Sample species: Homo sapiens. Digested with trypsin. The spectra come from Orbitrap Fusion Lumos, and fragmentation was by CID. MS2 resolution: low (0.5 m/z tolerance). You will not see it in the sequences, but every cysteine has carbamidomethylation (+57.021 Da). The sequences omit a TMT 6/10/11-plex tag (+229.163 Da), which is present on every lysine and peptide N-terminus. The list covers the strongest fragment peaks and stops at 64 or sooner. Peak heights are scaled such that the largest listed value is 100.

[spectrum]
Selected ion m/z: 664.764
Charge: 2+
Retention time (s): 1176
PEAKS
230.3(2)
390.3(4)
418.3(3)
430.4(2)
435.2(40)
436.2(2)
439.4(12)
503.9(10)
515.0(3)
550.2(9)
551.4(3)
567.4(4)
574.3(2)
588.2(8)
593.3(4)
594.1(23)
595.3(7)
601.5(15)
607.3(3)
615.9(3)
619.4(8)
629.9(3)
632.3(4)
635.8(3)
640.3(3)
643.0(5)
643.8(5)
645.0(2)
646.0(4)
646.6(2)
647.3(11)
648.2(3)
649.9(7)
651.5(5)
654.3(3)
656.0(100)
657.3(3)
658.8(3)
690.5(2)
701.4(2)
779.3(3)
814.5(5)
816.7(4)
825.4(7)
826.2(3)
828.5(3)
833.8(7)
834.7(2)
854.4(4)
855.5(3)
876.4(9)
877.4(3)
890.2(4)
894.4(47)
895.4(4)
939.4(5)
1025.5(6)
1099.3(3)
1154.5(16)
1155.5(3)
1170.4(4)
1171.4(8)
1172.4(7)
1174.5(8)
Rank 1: CCDNDMER - confident
Monoisotopic mass: 1327.5158 Da
Bonds covered: 4 of 7
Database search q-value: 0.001
Protein's organism: Homo sapiens
Residues the ladder does not order: C2-D5
Identified fragments: 656.0 is precursor-H2O++, 894.4 is b5, 435.2 is y3, 1154.5 is b7, 647.3 is b3-H2O or y5-NH3, 876.4 is b5-H2O, 550.2 is b2 or y4, 1025.5 is b6, 939.4 is y7, 895.4 is b5 isotope, 1155.5 is b7 isotope, 418.3 is y3-NH3, 436.2 is y3 isotope